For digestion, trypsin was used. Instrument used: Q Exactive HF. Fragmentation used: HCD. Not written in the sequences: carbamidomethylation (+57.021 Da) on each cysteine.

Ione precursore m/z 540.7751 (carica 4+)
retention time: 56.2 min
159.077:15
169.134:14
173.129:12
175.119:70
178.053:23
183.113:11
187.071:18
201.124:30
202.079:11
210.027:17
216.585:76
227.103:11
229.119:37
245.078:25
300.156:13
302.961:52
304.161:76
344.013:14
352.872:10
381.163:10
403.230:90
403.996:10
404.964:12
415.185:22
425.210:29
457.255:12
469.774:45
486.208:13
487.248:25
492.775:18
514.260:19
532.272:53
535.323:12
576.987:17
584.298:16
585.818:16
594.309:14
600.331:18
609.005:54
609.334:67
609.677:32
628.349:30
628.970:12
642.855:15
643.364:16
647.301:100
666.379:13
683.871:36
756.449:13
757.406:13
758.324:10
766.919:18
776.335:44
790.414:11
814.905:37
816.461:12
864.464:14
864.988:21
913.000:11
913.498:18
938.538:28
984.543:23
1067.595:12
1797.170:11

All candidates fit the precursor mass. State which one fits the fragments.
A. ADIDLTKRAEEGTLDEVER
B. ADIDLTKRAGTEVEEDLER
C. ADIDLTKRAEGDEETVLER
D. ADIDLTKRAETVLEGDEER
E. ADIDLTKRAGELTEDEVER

E, sequence ADIDLTKRAGELTEDEVER. The b and y ion matches total 14 for A, 12 for B, 11 for C, 10 for D and 16 for E.

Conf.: 0.99
What each peak is: 159.077: a_2 | 175.119: y_1 | 187.071: b_2 | 201.124: DI-CO internal | 229.119: DI internal | 245.078: ED internal | 300.156: b_3 | 304.161: y_2 | 403.230: y_3 | 415.185: b_4 | 457.255: b_8(2+) | 492.775: b_9(2+) | 514.260: y_4-H2O | 532.272: y_4 | 585.818: b_11(2+) | 647.301: y_5 | 683.871: b_13-H2O(2+) | 757.406: b_7 | 758.324: y_6-H2O | 776.335: y_6 | 814.905: b_15(2+) | 864.464: y_15-H2O(2+) | 913.498: b_8 | 984.543: b_9